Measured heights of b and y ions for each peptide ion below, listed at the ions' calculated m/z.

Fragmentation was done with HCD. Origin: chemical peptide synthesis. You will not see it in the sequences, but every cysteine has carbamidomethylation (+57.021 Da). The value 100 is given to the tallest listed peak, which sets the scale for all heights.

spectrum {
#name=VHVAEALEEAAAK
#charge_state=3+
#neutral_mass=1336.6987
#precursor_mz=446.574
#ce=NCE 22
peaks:
mz[147.113]=4.0 <y1>
mz[218.150]=8.0 <y2>
mz[237.135]=5.0 <b2>
mz[268.645]=2.0 <b5(2+)>
mz[289.187]=7.0 <y3>
mz[304.164]=5.0 <b6(2+)>
mz[309.658]=4.0 <y6(2+)>
mz[336.203]=5.0 <b3>
mz[360.224]=15.0 <y4>
mz[360.706]=5.0 <b7(2+)>
mz[366.200]=13.0 <y7(2+)>
mz[407.240]=4.0 <b4>
mz[425.227]=3.0 <b8(2+)>
mz[489.267]=39.0 <y5>
mz[489.748]=3.0 <b9(2+)>
mz[525.267]=1.0 <b10(2+)>
mz[536.283]=16.0 <b5>
mz[607.320]=100.0 <b6>
mz[618.309]=81.0 <y6>
mz[720.404]=21.0 <b7>
mz[731.393]=9.0 <y7>
mz[802.430]=2.0 <y8>
mz[849.446]=5.0 <b8>
}

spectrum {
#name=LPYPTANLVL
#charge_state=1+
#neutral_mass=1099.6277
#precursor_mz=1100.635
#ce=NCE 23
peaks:
mz[374.207]=1.0 <b3>
mz[471.260]=1.0 <b4>
mz[572.308]=6.0 <b5>
mz[643.345]=17.0 <b6>
mz[727.435]=60.0 <y7>
mz[757.388]=19.0 <b7>
mz[870.472]=49.0 <b8>
mz[890.498]=19.0 <y8>
mz[969.540]=100.0 <b9>
mz[987.551]=10.0 <y9>
}

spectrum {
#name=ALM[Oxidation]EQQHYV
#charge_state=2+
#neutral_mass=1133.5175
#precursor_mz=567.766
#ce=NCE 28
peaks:
mz[118.086]=1.0 <y1>
mz[185.128]=48.0 <b2>
mz[281.150]=17.0 <y2>
mz[332.164]=25.0 <b3>
mz[418.208]=31.0 <y3>
mz[427.695]=6.0 <b7(2+)>
mz[461.206]=7.0 <b4>
mz[475.705]=65.0 <y7(2+)>
mz[509.227]=4.0 <b8(2+)>
mz[532.247]=31.0 <y8(2+)>
mz[546.267]=16.0 <y4>
mz[589.265]=4.0 <b5>
mz[674.326]=23.0 <y5>
mz[717.324]=4.0 <b6>
mz[803.368]=70.0 <y6>
mz[854.383]=9.0 <b7>
mz[950.404]=100.0 <y7>
mz[1063.488]=2.0 <y8>
}

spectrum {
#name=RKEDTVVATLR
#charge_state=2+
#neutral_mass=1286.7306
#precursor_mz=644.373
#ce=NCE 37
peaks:
mz[175.119]=100.0 <y1>
mz[285.203]=7.0 <b2>
mz[288.203]=7.0 <y2>
mz[389.251]=5.0 <y3>
mz[414.246]=13.0 <b3>
mz[460.288]=8.0 <y4>
mz[529.273]=76.0 <b4>
mz[559.356]=6.0 <y5>
mz[566.322]=6.0 <y10(2+)>
mz[630.321]=5.0 <b5>
mz[658.425]=8.0 <y6>
mz[729.389]=15.0 <b6>
mz[759.472]=85.0 <y7>
mz[828.457]=16.0 <b7>
mz[874.499]=29.0 <y8>
mz[899.495]=18.0 <b8>
mz[1000.542]=15.0 <b9>
mz[1003.542]=40.0 <y9>
mz[1113.626]=13.0 <b10>
mz[1131.637]=36.0 <y10>
}

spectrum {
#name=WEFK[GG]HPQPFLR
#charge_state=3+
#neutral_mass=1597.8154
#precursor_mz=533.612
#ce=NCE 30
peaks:
mz[175.119]=12.0 <y1>
mz[266.666]=4.0 <y4(2+)>
mz[288.203]=3.0 <y2>
mz[316.129]=18.0 <b2>
mz[379.221]=42.0 <y6(2+)>
mz[421.701]=1.0 <b5(2+)>
mz[435.271]=2.0 <y3>
mz[447.751]=26.0 <y7(2+)>
mz[463.198]=2.0 <b3>
mz[470.227]=2.0 <b6(2+)>
mz[532.324]=100.0 <y4>
mz[568.820]=16.0 <y8(2+)>
mz[642.354]=73.0 <y9(2+)>
mz[656.317]=7.0 <b9(2+)>
mz[660.383]=8.0 <y5>
mz[705.336]=1.0 <b4>
mz[706.875]=63.0 <y10(2+)>
mz[757.436]=80.0 <y6>
mz[842.394]=15.0 <b5>
mz[894.494]=24.0 <y7>
}

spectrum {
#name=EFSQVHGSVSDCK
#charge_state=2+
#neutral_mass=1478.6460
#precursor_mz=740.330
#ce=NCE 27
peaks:
mz[147.113]=11.8 <y1>
mz[277.118]=11.8 <b2>
mz[307.143]=100.0 <y2>
mz[422.170]=5.9 <y3>
mz[492.209]=17.7 <b4>
mz[509.202]=17.7 <y4>
mz[558.759]=5.9 <y10(2+)>
mz[591.277]=17.7 <b5>
mz[602.275]=47.1 <y11(2+)>
mz[675.809]=11.8 <y12(2+)>
mz[695.303]=11.8 <y6>
mz[728.336]=17.7 <b6>
mz[752.324]=58.8 <y7>
mz[872.390]=5.9 <b8>
mz[889.383]=76.5 <y8>
mz[971.458]=5.9 <b9>
mz[988.452]=29.4 <y9>
mz[1173.517]=52.9 <b11>
mz[1203.542]=11.8 <y11>
mz[1333.548]=11.8 <b12>
}

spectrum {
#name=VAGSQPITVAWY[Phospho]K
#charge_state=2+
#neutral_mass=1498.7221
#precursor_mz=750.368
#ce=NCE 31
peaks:
mz[147.113]=8.0 <y1>
mz[171.113]=17.0 <b2>
mz[228.134]=11.0 <b3>
mz[315.166]=3.0 <b4>
mz[390.142]=18.0 <y2>
mz[443.225]=4.0 <b5>
mz[529.260]=4.0 <y8(2+)>
mz[576.222]=25.0 <y3>
mz[647.259]=34.0 <y4>
mz[746.327]=12.0 <y5>
mz[847.375]=24.0 <y6>
mz[960.459]=8.0 <y7>
mz[1057.512]=100.0 <y8>
mz[1329.624]=8.0 <y11>
}

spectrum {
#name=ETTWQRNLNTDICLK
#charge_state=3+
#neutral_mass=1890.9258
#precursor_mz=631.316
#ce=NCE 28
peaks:
mz[147.113]=25.3 <y1>
mz[231.098]=11.3 <b2>
mz[260.197]=12.7 <y2>
mz[375.197]=7.0 <y6(2+)>
mz[420.228]=18.3 <y3>
mz[488.760]=2.8 <y8(2+)>
mz[515.259]=9.9 <b8(2+)>
mz[533.312]=29.6 <y4>
mz[623.832]=52.1 <y10(2+)>
mz[648.339]=26.8 <y5>
mz[687.862]=93.0 <y11(2+)>
mz[749.386]=52.1 <y6>
mz[780.901]=74.7 <y12(2+)>
mz[831.425]=100.0 <y13(2+)>
mz[863.429]=59.1 <y7>
mz[873.417]=7.0 <b14(2+)>
mz[881.949]=7.0 <y14(2+)>
mz[916.427]=5.6 <b7>
mz[976.513]=5.6 <y8>
mz[1090.556]=5.6 <y9>
}

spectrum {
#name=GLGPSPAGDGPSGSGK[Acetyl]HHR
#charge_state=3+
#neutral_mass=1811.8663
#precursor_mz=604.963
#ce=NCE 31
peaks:
mz[171.113]=8.0 <b2>
mz[175.119]=8.0 <y1>
mz[228.134]=11.0 <b3>
mz[312.178]=9.0 <y2>
mz[325.187]=3.0 <b4>
mz[382.202]=4.0 <y6(2+)>
mz[449.237]=2.0 <y3>
mz[502.755]=3.0 <y9(2+)>
mz[531.265]=24.0 <y10(2+)>
mz[617.290]=25.0 <y12(2+)>
mz[652.808]=20.0 <y13(2+)>
mz[676.364]=3.0 <y5>
mz[701.335]=100.0 <y14(2+)>
mz[744.851]=36.0 <y15(2+)>
mz[793.377]=17.0 <y16(2+)>
mz[820.417]=7.0 <y7>
mz[821.888]=22.0 <y17(2+)>
mz[1004.502]=3.0 <y9>
mz[1061.524]=10.0 <y10>
}